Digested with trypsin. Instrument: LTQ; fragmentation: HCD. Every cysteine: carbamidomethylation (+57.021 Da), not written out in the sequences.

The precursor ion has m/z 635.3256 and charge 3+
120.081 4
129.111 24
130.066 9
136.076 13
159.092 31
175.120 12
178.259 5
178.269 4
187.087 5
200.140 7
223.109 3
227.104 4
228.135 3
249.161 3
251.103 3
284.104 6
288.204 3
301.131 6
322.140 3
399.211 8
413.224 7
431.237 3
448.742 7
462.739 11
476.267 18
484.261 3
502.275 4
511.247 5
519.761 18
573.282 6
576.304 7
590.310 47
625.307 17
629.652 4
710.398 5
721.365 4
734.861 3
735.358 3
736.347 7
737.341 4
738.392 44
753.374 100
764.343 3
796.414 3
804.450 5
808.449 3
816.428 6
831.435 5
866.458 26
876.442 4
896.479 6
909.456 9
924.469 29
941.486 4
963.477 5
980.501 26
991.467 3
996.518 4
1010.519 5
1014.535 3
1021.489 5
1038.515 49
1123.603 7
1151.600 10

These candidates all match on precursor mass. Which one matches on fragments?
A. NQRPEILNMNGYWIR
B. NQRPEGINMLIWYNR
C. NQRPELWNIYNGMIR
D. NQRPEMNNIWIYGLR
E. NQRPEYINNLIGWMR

C

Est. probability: 0.99
Ions assigned:
mz,ion
175.120,y1
288.204,y2
476.267,y4
590.310,y5
753.374,y6
866.458,y7
980.501,y8
831.435,y13++
399.211,b3
625.307,b5
738.392,b6
924.469,b7
462.739,b7++
1038.515,b8
519.761,b8++
1151.600,b9
576.304,b9++
573.282,y5-NH3
736.347,y6-NH3
963.477,y8-NH3
721.365,b6-NH3
1021.489,b8-NH3
511.247,b8-NH3++
734.861,b12-NH3++
710.398,a6
896.479,a7
1010.519,a8
1123.603,a9
629.652,prec-NH3+++
200.140,int(NI-CO)
227.104,int(PE)
228.135,int(NI)
301.131,int(WN)
136.076,Y immonium
159.092,W immonium
735.358,b12-NH3++ 13C